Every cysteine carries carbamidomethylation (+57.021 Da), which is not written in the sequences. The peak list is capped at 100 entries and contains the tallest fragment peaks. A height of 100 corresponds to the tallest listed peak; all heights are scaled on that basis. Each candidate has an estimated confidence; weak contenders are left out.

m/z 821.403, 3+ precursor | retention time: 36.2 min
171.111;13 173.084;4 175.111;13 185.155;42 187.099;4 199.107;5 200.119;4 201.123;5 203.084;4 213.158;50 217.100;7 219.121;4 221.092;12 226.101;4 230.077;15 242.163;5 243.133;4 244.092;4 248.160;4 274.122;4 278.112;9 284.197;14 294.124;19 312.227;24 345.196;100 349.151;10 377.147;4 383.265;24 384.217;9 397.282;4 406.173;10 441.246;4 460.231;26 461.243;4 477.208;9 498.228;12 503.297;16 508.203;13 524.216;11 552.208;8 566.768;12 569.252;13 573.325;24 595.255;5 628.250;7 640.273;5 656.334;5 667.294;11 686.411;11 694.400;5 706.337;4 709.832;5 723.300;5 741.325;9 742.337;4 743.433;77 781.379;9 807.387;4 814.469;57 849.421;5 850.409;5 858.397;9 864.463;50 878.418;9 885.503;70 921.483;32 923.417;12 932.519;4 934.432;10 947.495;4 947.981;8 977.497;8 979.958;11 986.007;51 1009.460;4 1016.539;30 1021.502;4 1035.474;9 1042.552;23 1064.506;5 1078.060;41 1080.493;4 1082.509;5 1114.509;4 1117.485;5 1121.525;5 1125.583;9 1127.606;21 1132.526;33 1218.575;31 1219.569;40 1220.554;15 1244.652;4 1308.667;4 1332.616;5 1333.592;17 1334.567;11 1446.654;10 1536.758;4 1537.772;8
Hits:
1) YGYNAATGKYEDLMAAGIIDPTK [near certain, 99%]
PTMs: none | Elemental formula: C110H168N26O36S | Explained intensity: 28% | Bonds covered: 14 of 22 | Observed mass: 2461.187 Da
Matched peaks: y2 (248.160), y5 (573.325), y6 (686.411), y7 (743.433), y8 (814.469), y9 (885.503), y10 (1016.539), y12 (1244.652), y14 (1536.758), y18(2+) (947.495), b2 (221.092), b6 (640.273), b7 (741.325), b12 (1333.592), b12(2+) (667.294), b13 (1446.654), b2-H2O (203.084), b5-NH3 (552.208), b7-H2O (723.300), internal-MAA (274.122), internal-GII (284.197), internal-YNA (349.151), internal-GYNA (406.173), y14+i (1537.772)

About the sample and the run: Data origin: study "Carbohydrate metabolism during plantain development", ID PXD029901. The sample was prepared from Musa AAB Group. Lyophilized fruit pulp; phenol extraction with ammonium acetate precipitation; 20 µg protein trypsin digested, C18 spin column cleanup; Ultimate 3000 UPLC with Q Exactive Orbitrap; label-free quantification in Progenesis with Mascot search. The sample: material: fruit pulp; extract: phenol extraction, ammonium acetate precipitation, tryptic digest. Enzymatic digestion was performed using trypsin. For these measurements the instrument was Q Exactive.